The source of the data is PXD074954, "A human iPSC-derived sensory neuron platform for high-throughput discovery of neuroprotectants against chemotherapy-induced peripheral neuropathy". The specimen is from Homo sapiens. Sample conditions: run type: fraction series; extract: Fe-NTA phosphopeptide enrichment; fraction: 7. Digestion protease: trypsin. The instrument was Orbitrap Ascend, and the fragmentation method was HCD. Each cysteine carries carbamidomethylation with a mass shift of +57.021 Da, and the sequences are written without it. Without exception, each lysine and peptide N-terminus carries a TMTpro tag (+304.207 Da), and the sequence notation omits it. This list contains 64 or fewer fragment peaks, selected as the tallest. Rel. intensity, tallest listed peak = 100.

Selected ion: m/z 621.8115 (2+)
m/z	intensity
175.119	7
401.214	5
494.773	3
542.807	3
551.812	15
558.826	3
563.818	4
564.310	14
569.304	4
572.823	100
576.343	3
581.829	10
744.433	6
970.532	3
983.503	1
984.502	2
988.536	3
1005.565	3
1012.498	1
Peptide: RDVS(ph)PER
Estimated confidence: confident
Modifications: phosphorylation on S4
Chemical formula: C42[13C]7H85N14[15N]2O19P
Error: -0.4 ppm
Explained intensity: 68%
Bond coverage: 3 of 6
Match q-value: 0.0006
Organism: Homo sapiens
Observed mass: 1241.608 Da
Annotation: 175.12 [y1] | 401.21 [y3] | 576.34 [b2] | 569.30 [y5-H3PO4] | 744.43 [b4-H3PO4] | 970.53 [b6-H3PO4] | 572.82 [parent-H3PO4++]